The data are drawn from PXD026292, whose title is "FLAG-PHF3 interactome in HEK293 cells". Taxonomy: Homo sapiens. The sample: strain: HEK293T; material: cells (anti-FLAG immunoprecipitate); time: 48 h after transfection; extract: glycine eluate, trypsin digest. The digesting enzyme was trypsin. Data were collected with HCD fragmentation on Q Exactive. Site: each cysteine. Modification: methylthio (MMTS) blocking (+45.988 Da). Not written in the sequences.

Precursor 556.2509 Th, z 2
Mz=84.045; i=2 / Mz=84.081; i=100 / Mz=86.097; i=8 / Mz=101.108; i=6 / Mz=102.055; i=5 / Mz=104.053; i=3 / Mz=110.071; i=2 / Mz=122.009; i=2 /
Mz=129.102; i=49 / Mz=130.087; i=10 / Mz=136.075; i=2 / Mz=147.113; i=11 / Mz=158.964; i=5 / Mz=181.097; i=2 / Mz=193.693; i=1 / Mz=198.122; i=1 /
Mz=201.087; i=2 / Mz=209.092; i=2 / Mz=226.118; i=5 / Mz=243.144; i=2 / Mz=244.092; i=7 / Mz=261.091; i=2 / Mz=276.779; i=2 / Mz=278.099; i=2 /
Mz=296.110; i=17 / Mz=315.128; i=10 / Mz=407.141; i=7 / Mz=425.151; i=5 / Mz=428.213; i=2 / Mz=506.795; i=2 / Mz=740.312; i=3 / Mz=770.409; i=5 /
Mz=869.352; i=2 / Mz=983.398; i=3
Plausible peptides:
#1 KNEALMECK: 99%
Mods: only the fixed ones
Theoretical neutral mass: 1110.4872 Da
Mass error: +0.1 ppm
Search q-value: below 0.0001
Source protein: PHD finger protein 3 (PHF3, Q92576)
Order not shown by the fragments: A4-M6
Fragment assignments: imm. E-18 84.045, imm. K-17 84.081, imm. L/I 86.097, a1 101.108, imm. E 102.055, imm. M 104.053, y1-18 129.102, y1-17 130.087, y1 147.113, b2-17 226.118, b2 243.144, y2-18 278.099, y2 296.110, internal-NEA 315.128, y3-18 407.141, y3 425.151, internal-NEAL 428.213, y6 740.312, y7 869.352, y8 983.398